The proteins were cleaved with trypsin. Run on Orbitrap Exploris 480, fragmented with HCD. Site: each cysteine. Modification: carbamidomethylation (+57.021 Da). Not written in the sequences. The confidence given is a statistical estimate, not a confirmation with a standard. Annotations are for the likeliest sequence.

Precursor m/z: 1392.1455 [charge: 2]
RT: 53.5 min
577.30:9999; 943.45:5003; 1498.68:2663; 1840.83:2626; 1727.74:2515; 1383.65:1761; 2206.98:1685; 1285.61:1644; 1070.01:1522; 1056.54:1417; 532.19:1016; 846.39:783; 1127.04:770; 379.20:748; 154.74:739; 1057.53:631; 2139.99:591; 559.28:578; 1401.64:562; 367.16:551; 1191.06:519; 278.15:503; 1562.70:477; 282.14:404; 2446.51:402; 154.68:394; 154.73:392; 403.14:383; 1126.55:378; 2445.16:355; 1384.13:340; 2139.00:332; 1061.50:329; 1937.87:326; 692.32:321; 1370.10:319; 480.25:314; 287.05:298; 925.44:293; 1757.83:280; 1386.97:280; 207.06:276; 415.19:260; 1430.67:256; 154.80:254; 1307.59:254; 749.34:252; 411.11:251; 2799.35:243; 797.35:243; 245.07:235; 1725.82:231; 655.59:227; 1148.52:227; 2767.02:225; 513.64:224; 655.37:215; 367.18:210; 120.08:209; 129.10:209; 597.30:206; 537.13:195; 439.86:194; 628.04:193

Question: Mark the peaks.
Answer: 278.15 y2 +MK | 379.20 y3 +T | 480.25 y4 +T | 577.30 y5 +P | 692.32 y6 +D | 749.34 y7 +G | 846.39 y8 +P | 943.45 y9 +P | 1056.54 y10 +I | 1285.61 y13 +GGD | 2139.00 y21 | 1070.01 y21 2+ | 1126.55 y22 2+ +L | 1191.06 y23 2+ +E | 403.14 b4 | 532.19 b5 +E | 1383.65 b13 | 1498.68 b14 +D | 1727.74 b17 +GGD | 1840.83 b18 +I | 1937.87 b19 +P | 2206.98 b22 +PGD | 129.10 y1-H2O | 559.28 y5-H2O | 925.44 y9-H2O | 1061.50 y21-NH3 2+ | 245.07 internal DE | 367.16 internal PPGD | 1127.04 y22 2+ M+1

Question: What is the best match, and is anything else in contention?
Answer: [Acetyl]-ASSDELPGPYPARDGGDIPPGDPTTMK
Chance of being right: 99%

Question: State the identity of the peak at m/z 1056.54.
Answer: Ion: y10. m/z: 1056.54. Corresponds to the last 10 residues (IPPGDPTTMK), charge 1+.